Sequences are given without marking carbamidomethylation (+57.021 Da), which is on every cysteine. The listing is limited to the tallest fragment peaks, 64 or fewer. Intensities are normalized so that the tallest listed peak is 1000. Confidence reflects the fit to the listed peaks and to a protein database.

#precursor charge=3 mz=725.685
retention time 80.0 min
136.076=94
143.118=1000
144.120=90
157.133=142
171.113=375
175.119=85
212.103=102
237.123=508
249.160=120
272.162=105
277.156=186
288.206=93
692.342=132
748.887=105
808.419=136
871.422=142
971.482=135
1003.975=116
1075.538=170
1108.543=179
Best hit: GITYDEIFQHYYVEELR 99%
Mods: none; Formula: C101H143N23O31; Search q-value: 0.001; Observed mass: 2174.033 Da
Fragment matches:
  136.076 immonium Y
  143.118 a(2)
  144.120 a(2) isotope
  171.113 b(2)
  175.119 y(1)
  272.162 b(3)
  288.206 y(2)
  692.342 y(10) 2+
  748.887 y(11) 2+
  808.419 y(6)
  971.482 y(7)
  1108.543 y(8)

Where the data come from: The proteins packaged in purified particles of medusavirus, a large DNA virus from hot spring water that infects Acanthamoeba, were identified. A single shotgun proteomics run of the purified virions was acquired. Sample details: organism: Medusavirus; material: purified virus particles; extract: whole virion proteins, tryptic digest; genome: AP018495. Protease for the digest: trypsin. Instrument of acquisition: Q Exactive Plus.